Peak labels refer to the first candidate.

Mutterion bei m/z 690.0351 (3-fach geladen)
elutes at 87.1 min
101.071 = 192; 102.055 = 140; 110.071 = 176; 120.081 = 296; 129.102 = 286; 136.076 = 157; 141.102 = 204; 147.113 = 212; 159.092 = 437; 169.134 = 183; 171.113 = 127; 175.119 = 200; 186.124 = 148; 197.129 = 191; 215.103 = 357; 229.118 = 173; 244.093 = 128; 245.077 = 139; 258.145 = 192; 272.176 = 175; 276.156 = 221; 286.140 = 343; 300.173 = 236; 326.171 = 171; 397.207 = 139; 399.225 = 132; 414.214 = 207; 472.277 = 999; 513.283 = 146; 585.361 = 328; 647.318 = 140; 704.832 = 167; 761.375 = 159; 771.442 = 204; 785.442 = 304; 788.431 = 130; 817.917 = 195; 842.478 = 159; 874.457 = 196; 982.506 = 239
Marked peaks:
101.071: Imm-Q
102.055: Imm-E
129.102: y(1)-H2O
147.113: y(1)
159.092: Imm-W
258.145: y(2)-H2O
272.176: a(2)
276.156: y(2)
300.173: b(2)
326.171: int(PVE)
414.214: b(3)
472.277: y(4)
513.283: b(4)
585.361: y(5)
771.442: y(6)
842.478: y(7)
Ranked matches:
#1 LWNVLDELDQAWLPVEK (prob. 90%)
Chemical formula: C97H146N22O28
Theoretical neutral mass: 2067.0677 Da
Precursor error: +7.6 ppm
Matched intensity: 48%
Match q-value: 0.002
Order taken from the database: L1-W2, L5-Q10, P14-V15

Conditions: Protease used: trypsin. Fragmentation | HCD.